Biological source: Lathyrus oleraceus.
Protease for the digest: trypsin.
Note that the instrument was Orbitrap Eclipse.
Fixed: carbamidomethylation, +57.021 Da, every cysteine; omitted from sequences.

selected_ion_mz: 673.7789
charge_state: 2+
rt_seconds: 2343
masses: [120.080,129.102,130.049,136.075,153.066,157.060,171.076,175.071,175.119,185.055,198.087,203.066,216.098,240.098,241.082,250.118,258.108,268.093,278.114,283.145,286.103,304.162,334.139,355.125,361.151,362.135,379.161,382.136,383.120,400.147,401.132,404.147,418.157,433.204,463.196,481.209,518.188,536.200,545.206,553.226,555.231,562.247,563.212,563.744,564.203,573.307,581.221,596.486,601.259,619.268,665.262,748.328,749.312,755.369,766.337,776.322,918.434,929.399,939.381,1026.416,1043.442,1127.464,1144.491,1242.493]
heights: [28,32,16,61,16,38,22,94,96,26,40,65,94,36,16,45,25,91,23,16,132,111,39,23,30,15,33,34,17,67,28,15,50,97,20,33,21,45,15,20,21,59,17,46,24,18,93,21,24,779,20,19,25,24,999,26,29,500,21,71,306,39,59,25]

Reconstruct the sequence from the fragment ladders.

The precursor sits at m/z 673.7789 with charge 2+, so the neutral mass is 1345.543 Da.

The y-ion series, read from the C-terminus, with a start of 19.018 (water plus a proton):
y1 175.119: +156.101 = R
y2 304.162: +129.043 = E
y3 433.204: +129.042 = E
y4 562.247: +129.043 = E
y5 619.268: +57.021 = G
y6 766.337: +147.069 = F
y7 929.399: +163.062 = Y
y8 1043.442: +114.043 = N
y9 1144.491: +101.049 = T
Remaining mass between the last y ion and MH+: 202.06 = possibly A + M, or D + S (order not shown)

b series (read from the N-terminus; start 1.007, a proton):
b2 203.066: +202.059 = possibly A + M, or D + S (order not shown)
b4 418.157: +215.091 = possibly N + T, or Q + S (order not shown)
b5 581.221: +163.064 = Y

From these steps alone: <202.059>TNYFGEEER.

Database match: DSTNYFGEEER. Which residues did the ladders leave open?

202.059: DS, 202.059 by calculation
Total: 1345.542 Da calculated, 1345.543 Da from the precursor.

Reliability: high, 99%
Peak assignments:
immonium F	120.080
immonium Y	136.075
a2	175.071
y1	175.119
b2-H2O	185.055
int(TN-H2O)	198.087
b2	203.066
int(TN)	216.098
int(NY-CO)	250.118
int(NY)	278.114
b3-H2O	286.103
y2	304.162
int(FGE)	334.139
int(TNY-H2O)	361.151
int(TNY)	379.161
b4-H2O	400.147
b4-NH3	401.132
b4	418.157
y3	433.204
a5	553.226
y4	562.247
b5-H2O	563.212
y9-H2O++	563.744
b5	581.221
y5-H2O	601.259
y5	619.268
parent-NH3++	665.262
y6-H2O	748.328
y6-NH3	749.312
y6	766.337
y7	929.399
y8-NH3	1026.416
y8	1043.442
y9-NH3	1127.464
y9	1144.491